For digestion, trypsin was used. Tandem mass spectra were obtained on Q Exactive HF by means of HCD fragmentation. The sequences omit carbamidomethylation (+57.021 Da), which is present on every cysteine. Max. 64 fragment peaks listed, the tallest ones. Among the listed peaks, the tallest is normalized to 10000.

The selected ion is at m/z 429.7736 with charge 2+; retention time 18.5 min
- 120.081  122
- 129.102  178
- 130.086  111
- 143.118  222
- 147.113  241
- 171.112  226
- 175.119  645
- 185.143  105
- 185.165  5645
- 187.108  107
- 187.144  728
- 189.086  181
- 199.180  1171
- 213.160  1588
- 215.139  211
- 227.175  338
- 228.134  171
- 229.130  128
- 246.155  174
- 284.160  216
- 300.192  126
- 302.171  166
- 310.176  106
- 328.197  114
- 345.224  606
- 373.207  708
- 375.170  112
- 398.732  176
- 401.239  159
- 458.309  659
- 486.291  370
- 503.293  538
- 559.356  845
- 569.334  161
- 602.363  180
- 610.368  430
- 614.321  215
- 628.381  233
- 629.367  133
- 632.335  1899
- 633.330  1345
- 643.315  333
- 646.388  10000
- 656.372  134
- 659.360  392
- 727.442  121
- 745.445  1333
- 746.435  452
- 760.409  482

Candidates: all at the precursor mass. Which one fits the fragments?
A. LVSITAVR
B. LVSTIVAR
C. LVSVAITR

LVSTIVAR (B). Totals of matched b and y ions: 7 for A, 9 for B and 6 for C.

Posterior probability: 99%
What each peak is: 143.118 (internal VA-CO), 171.112 (internal VA), 175.119 (y1), 185.165 (a2), 187.108 (internal VS), 187.144 (internal TI-CO), 189.086 (internal ST), 213.160 (b2), 215.139 (internal TI), 229.130 (y2-NH3), 246.155 (y2), 284.160 (internal STI-H2O), 300.192 (b3), 302.171 (internal STI), 328.197 (y3-NH3), 345.224 (y3), 401.239 (b4), 458.309 (y4), 559.356 (y5), 628.381 (y6-H2O), 629.367 (y6-NH3), 646.388 (y6), 727.442 (y7-H2O)
Likely co-fragmented peptide: GGIM(+15.99)LPEK, 2+, precursor 430.73. Ions: 147.113 (y1), 228.134 (b3), 373.207 (y3), 375.170 (b4), 486.291 (y4), 633.330 (y5)